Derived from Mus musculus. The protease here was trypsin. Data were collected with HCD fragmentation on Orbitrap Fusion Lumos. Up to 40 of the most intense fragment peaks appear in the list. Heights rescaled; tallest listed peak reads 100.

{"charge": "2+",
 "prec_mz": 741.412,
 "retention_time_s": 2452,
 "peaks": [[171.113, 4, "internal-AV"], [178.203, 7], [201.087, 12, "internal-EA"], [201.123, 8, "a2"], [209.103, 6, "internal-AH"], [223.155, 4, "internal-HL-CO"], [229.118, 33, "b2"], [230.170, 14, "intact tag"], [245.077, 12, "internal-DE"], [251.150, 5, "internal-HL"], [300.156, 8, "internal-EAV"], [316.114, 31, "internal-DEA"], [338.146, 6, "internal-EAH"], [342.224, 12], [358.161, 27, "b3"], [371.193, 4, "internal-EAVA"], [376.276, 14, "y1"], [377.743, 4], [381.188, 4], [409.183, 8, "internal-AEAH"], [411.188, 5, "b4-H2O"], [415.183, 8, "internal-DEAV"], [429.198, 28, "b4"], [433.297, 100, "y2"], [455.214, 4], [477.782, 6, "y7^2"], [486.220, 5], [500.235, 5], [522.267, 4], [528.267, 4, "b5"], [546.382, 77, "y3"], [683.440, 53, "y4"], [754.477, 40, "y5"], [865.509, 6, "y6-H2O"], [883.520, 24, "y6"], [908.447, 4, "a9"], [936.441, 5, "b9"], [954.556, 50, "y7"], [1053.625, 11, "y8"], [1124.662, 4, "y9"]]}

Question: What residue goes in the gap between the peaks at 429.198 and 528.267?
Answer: The residue mass of valine (V) is 99.068, which matches the gap of 99.069.

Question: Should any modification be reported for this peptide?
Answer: Yes. To be listed: a TMT 6/10/11-plex tag on K12.

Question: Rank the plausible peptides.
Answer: LDEAVAEAHLGK[+229.1629] (0.99)